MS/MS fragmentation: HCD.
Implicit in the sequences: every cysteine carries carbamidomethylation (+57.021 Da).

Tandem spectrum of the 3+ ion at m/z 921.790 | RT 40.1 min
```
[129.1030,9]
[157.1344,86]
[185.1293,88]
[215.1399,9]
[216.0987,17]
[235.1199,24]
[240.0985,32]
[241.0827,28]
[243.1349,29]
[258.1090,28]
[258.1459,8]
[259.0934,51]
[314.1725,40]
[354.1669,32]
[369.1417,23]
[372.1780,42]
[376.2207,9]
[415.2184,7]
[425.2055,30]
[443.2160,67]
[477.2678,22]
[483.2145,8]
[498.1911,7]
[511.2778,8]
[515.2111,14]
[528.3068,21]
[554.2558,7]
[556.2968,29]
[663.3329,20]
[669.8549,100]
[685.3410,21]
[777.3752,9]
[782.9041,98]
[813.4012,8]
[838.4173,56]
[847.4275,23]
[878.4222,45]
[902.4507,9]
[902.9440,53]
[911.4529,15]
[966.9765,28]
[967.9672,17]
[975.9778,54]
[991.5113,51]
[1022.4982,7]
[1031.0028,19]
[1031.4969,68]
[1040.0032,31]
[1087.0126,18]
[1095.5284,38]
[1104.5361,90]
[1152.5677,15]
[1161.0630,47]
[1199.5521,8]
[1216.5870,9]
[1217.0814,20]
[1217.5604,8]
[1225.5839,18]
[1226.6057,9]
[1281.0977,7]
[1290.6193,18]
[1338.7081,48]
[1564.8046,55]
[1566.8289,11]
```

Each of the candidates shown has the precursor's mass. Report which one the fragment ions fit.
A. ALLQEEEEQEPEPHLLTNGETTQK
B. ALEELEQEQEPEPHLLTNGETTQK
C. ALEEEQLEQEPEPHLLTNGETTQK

Option B.

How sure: 99%
Ion assignments: 129.10 y1-H2O, 157.13 a2, 185.13 b2, 215.14 internal-LT, 216.10 internal-TN, 235.12 internal-PH, 240.10 internal-EQ-H2O, 241.08 internal-EE-H2O, 243.13 internal-LE, 258.11 internal-EQ, 258.15 y2-NH3, 259.09 internal-EE, 314.17 b3, 354.17 internal-LEE-H2O, 372.18 internal-LEE, 376.22 y3, 415.22 a4, 425.21 b4-H2O, 443.22 b4, 477.27 y4, 515.21 internal-EQEQ, 528.31 a5, 556.30 b5, 663.33 y6, 669.85 y12^2+, 685.34 b6, 777.38 y7, 782.90 y14^2+, 813.40 b7, 838.42 y15-H2O^2+, 847.43 y15^2+, 878.42 y8, 902.45 y16-H2O^2+, 902.94 y16-NH3^2+, 911.45 y16^2+, 966.98 y17-H2O^2+, 975.98 y17^2+, 991.51 y9, 1031.00 y18-H2O^2+, 1031.50 y18-NH3^2+, 1040.00 y18^2+, 1095.53 y19-H2O^2+, 1104.54 y19^2+, 1152.57 y20-NH3^2+, 1161.06 y20^2+, 1199.55 b10, 1216.59 y21-H2O^2+, 1217.08 y21-NH3^2+, 1225.58 y21^2+, 1281.10 y22-H2O^2+, 1338.71 y12, 1564.80 y14